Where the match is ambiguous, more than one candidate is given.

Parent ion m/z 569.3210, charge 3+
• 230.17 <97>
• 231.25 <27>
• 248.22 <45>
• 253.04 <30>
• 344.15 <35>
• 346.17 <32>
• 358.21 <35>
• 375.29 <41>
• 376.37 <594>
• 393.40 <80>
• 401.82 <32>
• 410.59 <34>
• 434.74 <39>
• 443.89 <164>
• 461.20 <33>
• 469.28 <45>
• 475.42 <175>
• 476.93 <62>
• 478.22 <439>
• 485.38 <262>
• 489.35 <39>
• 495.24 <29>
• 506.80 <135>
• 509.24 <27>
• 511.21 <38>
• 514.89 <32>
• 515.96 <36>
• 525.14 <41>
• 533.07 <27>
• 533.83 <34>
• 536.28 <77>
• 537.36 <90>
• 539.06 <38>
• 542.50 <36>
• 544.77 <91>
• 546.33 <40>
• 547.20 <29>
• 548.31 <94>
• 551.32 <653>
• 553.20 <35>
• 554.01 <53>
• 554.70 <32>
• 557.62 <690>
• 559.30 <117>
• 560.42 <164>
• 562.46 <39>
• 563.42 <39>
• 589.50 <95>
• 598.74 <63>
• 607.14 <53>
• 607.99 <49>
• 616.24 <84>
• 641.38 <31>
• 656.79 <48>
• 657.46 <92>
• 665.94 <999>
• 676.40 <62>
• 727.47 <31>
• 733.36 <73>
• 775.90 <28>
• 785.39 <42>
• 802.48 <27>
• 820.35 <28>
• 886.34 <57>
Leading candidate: (tmt)-ANAEK(ac)TSGSNVK(tmt), very high, 99%
Mods: a TMT 6/10/11-plex tag on the N-terminus, acetylation on K5 and a TMT 6/10/11-plex tag on K12
Chemical formula: C66[13C]8H126N18[15N]2O25
Calculated mass: 1704.9412 Da
Precursor mass error: -0.0 ppm
Bond coverage: 7 of 11
Protein: ATP synthase F(1) complex subunit epsilon, mitochondrial (ATP5F1E, P56381)
Protein positions: 33-44
Protein's organism: Homo sapiens
Observed mass: 1704.941 Da
Residues the ladder does not order: A1-K5
Peak assignments:
- 376.37: y1
- 393.40: b5^2
- 443.89: b6^2
- 475.42: y2
- 478.22: b7-18^2
- 506.80: b8-18^2
- 537.36: y8-18^2
- 559.30: b9^2
- 589.50: y3
- 616.24: b10^2
- 665.94: b11^2
- 676.40: y4
- 733.36: y5
- 785.39: b5
- 820.35: y6

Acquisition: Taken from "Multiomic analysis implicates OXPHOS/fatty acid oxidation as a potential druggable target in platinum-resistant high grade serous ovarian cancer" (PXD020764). The sample under study is from Homo sapiens. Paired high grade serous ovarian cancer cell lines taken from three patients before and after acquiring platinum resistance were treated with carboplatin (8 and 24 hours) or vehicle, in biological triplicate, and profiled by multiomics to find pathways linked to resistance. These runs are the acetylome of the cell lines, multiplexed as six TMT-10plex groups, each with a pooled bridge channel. The sample: material: cells; health: high grade serous ovarian cancer; extract: acetyl-lysine peptide enrichment (acetylome); multiplexed conditions: cell line pairs (platinum-sensitive and resistant), carboplatin 8 h, 24 h or vehicle, plus bridge channel. Cleavage enzyme: trypsin. Acquisition details: instrument Orbitrap Fusion, fragmentation CID. Low-resolution MS/MS; allow 0.5 m/z on fragment masses.